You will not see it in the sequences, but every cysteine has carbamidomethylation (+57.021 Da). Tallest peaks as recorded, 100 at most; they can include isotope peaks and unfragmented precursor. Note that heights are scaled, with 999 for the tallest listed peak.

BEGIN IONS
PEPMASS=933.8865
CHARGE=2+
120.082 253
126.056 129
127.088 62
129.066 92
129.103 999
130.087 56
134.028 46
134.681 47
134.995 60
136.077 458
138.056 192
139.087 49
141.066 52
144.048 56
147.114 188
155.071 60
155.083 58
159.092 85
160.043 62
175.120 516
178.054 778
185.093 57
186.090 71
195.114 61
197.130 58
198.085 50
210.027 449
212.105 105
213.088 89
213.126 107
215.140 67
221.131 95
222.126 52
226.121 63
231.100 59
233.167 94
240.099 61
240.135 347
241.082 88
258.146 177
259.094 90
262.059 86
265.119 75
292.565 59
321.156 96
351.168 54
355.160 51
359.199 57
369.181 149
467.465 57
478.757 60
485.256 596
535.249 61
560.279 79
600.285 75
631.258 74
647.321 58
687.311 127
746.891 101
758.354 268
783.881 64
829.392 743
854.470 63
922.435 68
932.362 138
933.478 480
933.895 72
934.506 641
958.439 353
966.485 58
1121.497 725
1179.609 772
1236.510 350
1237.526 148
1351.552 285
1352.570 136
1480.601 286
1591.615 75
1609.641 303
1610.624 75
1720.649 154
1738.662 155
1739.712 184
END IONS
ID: KEEEDDYEAASDFYR
Posterior probability: 99%
Elemental formula: C80H111N19O33
Theoretical neutral mass: 1865.7592 Da
Precursor error: -0.4 ppm
Cleavages seen: 13 of 14
Precursor neutral mass: 1865.758 Da
Stretches of unproven order: F13-Y14
Peak identities:
* 120.082 = F immonium
* 136.077 = Y immonium
* 175.120 = y(1)
* 231.100 = EE-CO internal
* 240.135 = b(2)-H2O
* 241.082 = EE-H2O internal
* 258.146 = b(2)
* 259.094 = EE internal
* 321.156 = y(2)-NH3
* 359.199 = a(3)
* 369.181 = b(3)-H2O
* 485.256 = y(3)
* 600.285 = y(4)
* 631.258 = b(5)
* 687.311 = y(5)
* 758.354 = y(6)
* 829.392 = y(7)
* 933.895 = prec++
* 958.439 = y(8)
* 1121.497 = y(9)
* 1236.510 = y(10)
* 1351.552 = y(11)
* 1480.601 = y(12)
* 1591.615 = y(13)-H2O
* 1609.641 = y(13)
* 1720.649 = y(14)-H2O
* 1738.662 = y(14)

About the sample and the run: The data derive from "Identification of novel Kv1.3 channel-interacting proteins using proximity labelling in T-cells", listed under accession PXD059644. Species sampled: Homo sapiens. Conditions of this sample: strain: Jurkat clone E6-1; material: cells; medium: RPMI-1640 with 10% FBS. Digestion: trypsin. Which instrument? Q Exactive. Fragment peaks have been charge-reduced to 1+ wherever their charge could be determined.